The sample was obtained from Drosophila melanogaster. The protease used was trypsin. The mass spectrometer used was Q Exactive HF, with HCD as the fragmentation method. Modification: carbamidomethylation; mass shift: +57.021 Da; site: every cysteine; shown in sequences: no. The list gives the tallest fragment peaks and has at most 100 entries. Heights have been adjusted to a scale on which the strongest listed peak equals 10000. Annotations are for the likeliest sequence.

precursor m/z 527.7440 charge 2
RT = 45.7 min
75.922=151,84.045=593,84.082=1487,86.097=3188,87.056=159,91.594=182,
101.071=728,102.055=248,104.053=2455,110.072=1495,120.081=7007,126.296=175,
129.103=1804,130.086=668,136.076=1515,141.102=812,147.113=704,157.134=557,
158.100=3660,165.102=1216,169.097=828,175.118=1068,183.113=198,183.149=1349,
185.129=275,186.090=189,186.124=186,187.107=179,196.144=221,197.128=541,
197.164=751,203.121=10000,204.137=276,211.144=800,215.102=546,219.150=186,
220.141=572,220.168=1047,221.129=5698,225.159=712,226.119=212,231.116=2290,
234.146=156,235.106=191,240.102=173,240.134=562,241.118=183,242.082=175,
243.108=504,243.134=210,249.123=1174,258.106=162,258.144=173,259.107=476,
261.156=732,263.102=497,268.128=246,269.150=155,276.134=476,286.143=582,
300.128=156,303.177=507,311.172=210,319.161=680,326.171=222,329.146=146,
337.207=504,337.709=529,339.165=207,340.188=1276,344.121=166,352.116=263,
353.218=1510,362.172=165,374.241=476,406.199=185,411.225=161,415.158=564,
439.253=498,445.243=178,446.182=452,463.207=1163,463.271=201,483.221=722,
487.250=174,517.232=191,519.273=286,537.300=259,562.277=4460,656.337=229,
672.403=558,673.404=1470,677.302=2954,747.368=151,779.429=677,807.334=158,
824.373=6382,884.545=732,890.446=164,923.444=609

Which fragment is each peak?
84.045 = immonium Q-NH3, 101.071 = immonium Q, 104.053 = immonium M, 120.081 = immonium F, 175.118 = y1, 187.107 = int. DV-CO, 203.121 = a2, 215.102 = int. DV, 231.116 = b2, 235.106 = int. FD-CO, 263.102 = int. FD, 303.177 = y2, 362.172 = int. VFD, 446.182 = y3-NH3, 463.207 = y3, 562.277 = y4, 677.302 = y5, 824.373 = y6, 923.444 = y7

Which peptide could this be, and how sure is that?
MVFDVCQR
Posterior probability: 0.99